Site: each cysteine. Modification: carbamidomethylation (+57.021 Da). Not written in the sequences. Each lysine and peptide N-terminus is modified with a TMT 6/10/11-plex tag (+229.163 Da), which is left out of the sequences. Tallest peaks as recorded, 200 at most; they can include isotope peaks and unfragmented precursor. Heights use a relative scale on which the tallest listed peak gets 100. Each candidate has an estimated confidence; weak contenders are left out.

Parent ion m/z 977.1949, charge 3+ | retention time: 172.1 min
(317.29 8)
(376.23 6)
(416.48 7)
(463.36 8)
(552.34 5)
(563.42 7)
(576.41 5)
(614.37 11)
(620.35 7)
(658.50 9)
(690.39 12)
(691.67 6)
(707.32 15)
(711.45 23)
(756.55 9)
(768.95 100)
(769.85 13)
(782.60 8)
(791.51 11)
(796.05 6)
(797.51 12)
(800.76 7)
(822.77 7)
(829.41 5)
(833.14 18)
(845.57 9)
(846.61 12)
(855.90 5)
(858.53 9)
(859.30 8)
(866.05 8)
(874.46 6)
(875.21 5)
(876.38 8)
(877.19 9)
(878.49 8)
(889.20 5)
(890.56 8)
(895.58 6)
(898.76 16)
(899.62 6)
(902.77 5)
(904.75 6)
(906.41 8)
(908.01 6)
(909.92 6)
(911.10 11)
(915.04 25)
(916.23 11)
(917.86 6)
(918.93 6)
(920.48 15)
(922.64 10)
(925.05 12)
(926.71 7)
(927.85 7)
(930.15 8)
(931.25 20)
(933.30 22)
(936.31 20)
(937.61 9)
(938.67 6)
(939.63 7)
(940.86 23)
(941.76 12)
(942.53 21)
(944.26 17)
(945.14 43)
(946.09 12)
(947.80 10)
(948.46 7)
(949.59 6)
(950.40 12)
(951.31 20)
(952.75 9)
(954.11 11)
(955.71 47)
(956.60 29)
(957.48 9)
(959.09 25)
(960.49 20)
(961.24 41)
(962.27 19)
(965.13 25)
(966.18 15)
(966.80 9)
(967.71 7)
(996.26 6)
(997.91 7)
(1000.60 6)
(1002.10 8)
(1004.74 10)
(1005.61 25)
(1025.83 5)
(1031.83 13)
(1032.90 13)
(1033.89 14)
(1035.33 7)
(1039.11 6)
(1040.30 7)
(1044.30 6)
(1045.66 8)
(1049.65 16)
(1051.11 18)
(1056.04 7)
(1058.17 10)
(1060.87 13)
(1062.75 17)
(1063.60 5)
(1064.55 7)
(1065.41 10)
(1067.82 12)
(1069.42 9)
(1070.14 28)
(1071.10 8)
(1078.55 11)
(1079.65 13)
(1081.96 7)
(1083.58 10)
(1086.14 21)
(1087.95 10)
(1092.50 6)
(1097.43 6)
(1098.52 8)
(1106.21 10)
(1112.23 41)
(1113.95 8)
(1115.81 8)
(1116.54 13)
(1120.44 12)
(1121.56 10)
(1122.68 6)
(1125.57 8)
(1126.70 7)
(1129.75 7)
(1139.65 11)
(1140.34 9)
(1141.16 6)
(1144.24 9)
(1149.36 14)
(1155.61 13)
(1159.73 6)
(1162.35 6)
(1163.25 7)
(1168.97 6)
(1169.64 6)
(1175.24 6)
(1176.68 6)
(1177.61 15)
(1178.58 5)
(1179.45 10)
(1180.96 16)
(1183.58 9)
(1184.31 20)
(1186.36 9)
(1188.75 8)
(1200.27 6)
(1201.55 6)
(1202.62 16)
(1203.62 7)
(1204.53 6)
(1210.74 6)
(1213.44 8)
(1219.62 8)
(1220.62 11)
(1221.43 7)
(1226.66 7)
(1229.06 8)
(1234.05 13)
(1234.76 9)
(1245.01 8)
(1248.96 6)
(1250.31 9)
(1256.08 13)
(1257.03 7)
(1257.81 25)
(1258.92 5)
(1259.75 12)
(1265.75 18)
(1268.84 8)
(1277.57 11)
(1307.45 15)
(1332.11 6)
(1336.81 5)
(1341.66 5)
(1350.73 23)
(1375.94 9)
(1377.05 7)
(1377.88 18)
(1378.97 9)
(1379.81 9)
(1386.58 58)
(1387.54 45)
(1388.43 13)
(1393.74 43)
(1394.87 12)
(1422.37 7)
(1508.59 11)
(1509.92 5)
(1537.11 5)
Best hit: SVFGSPFLKDGASEEETNLSK
Est. probability: 0.99
Share of listed intensity explained: 23%
Order not shown by the fragments: P6-L8, S13-E14
Fragment annotation: 317.29 b1, 376.23 y1, 463.36 y2, 563.42 b3, 576.41 y3, 620.35 b4, 690.39 y4, 707.32 b5, 768.95 b10^2+, 791.51 y5, 797.51 b11^2+, 833.14 b12^2+, 920.48 y6, 1005.61 b15^2+, 1049.65 y7, 1064.55 b8, 1070.14 b16^2+, 1112.23 y16^2+, 1155.61 y17^2+, 1177.61 b18^2+, 1184.31 y18^2+, 1234.05 b19^2+, 1257.81 y19^2+, 1265.75 y9, 1277.57 b20^2+, 1307.45 y20^2+, 1336.81 y10, 1393.74 y11, 1394.87 y11 M+1, 1508.59 y12

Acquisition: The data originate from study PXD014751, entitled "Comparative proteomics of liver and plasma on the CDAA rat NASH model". This sample is of Rattus norvegicus origin. Conditions of this sample: strain: Han Wistar (RjHan:WI); time: 12 weeks on diet; diet: CDAA and CSAA animals mixed in one TMT plex. The protease here was trypsin. Which instrument and fragmentation? Orbitrap Fusion Lumos and CID. The fragment scans are low resolution (about ±0.5 m/z).